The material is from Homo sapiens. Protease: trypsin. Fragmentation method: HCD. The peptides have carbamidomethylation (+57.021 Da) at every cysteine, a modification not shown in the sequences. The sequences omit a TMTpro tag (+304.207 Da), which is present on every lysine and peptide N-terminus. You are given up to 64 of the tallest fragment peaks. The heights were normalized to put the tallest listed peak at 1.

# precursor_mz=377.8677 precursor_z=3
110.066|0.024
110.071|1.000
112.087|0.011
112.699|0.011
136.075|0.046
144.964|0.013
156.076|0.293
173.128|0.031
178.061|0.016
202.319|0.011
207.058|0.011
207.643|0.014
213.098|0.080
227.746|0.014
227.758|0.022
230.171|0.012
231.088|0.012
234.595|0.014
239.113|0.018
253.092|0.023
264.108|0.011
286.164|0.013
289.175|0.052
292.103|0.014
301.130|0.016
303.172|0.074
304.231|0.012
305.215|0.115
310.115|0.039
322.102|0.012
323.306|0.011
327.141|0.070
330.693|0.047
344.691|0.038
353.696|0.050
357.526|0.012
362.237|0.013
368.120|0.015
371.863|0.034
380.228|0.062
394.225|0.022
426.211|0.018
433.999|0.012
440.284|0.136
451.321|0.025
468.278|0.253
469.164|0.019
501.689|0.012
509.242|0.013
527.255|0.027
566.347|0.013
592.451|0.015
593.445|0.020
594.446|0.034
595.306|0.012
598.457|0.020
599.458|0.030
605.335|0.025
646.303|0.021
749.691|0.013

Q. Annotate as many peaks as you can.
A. 156.076 is y1 +H | 213.098 is y2 +G | 327.141 is y3 +N | 426.211 is y4 +V | 527.255 is y5 +T | 468.278 is b1 +Y | 605.335 is b2 +H | 303.172 is b2++ | 353.696 is b3++ +T | 310.115 is y3-NH3 | 509.242 is y5-H2O | 646.303 is y6-H2O | 344.691 is b3-H2O++ | 394.225 is b4-H2O++ | 440.284 is a1 | 371.863 is p-H2O+++ | 239.113 is int. HT | 110.071 is Imm-H | 136.075 is Imm-Y | 305.215 is cleaved tag

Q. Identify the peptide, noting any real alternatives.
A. YHTVNGH
P(correct): 99%

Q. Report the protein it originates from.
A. Heterogeneous nuclear ribonucleoprotein A1 (HNRNPA1, P09651), residues 167 to 173; number of other genes with the same peptide: 1.